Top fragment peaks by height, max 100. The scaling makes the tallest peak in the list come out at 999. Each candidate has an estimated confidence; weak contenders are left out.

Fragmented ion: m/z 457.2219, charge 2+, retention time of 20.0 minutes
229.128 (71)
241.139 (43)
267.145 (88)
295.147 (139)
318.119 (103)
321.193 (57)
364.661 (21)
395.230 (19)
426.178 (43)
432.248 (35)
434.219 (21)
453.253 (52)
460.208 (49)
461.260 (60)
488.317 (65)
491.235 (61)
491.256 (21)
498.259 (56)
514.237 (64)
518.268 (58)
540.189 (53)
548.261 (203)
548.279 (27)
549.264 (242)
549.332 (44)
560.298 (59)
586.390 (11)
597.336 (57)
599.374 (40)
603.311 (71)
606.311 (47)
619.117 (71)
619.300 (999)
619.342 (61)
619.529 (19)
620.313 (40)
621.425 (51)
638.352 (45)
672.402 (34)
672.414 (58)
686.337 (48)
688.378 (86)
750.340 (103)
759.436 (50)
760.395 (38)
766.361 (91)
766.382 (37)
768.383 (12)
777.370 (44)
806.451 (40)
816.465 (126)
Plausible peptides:
1. FFAGGVC[Carbamidomethyl]R (prob. 0.99)
Mods: carbamidomethylation on C7
Molecular formula: C41H60N12O10S
Intensity explained: 42%
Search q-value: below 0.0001
Neutral mass: 912.429 Da
Order not fixed by the main ion series: V6-R8
Fragment matches:
267.15,a2
295.15,b2
318.12,y2-17
434.22,y3
491.24,y4
548.26,y5
619.30,y6
766.36,y7

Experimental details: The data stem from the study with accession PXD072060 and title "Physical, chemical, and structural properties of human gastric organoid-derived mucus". The study's record names Homo sapiens and Sus scrofa domesticus. Proteolytic enzyme: trypsin. Run on Bruker Daltonics timsTOF series.